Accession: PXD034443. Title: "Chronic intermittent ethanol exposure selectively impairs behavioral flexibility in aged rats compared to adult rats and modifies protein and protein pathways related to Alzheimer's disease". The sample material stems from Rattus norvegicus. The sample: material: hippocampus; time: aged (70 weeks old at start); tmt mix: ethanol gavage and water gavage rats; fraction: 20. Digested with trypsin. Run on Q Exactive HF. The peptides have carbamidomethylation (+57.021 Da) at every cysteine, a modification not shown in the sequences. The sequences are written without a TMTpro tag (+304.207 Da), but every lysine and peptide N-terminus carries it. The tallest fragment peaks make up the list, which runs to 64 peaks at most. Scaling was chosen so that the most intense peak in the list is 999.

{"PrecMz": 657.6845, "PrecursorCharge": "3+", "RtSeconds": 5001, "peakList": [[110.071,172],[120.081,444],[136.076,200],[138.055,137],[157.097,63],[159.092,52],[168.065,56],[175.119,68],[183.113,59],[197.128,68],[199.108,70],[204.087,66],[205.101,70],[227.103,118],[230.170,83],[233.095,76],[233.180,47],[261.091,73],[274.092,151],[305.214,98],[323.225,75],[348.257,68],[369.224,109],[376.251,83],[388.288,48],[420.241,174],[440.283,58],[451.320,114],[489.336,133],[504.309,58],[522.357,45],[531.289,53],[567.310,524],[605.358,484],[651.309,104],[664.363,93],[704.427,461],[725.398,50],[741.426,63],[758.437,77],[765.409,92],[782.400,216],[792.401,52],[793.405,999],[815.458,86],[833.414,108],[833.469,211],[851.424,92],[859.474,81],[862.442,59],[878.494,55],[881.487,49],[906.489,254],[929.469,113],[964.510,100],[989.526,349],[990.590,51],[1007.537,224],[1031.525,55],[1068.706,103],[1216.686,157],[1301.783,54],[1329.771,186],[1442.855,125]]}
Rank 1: DFPELTMEVD[-18.0106]GK
Posterior probability: 90%
Theoretical neutral mass: 1970.0316 Da
Precursor error: +0.0 ppm
Source protein: V-type proton ATPase catalytic subunit A (Atp6v1a, A0A1W2Q641)
Protein's organism: Rattus norvegicus
Residues whose order the peaks leave open: D10-G11
Marked peaks:
120.081 → immonium F
199.108 → PE-CO internal
205.101 → TM-CO internal
227.103 → PE internal
233.095 → TM internal
261.091 → ME internal
305.214 → tag ion
420.241 → b1
451.320 → y1
567.310 → b2
605.358 → y3
664.363 → b3
704.427 → y4
765.409 → a4
793.405 → b4
815.458 → y5-H2O
833.469 → y5
878.494 → a5
906.489 → b5
964.510 → y6
989.526 → b6-H2O
1007.537 → b6